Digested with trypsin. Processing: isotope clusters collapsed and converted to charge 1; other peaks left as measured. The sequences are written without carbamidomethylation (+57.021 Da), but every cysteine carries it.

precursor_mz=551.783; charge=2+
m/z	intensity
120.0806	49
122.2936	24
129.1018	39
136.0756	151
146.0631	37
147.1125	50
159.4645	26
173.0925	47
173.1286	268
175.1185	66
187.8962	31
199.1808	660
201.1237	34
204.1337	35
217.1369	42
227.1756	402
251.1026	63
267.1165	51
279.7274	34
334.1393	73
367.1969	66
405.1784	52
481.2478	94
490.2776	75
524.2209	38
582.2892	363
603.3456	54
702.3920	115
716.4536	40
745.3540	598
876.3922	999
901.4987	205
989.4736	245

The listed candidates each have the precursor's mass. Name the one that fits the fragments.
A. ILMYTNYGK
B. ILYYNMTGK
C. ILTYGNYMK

Candidate A. Matched b and y ions: 9 for A, 5 for B and 4 for C.

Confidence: confident, 99%
Ion assignments: 129.1018 -> y1-H2O, 136.0756 -> Y immonium, 147.1125 -> y1, 199.1808 -> a2, 204.1337 -> y2, 227.1756 -> b2, 367.1969 -> y3, 481.2478 -> y4, 582.2892 -> y5, 745.3540 -> y6, 876.3922 -> y7, 989.4736 -> y8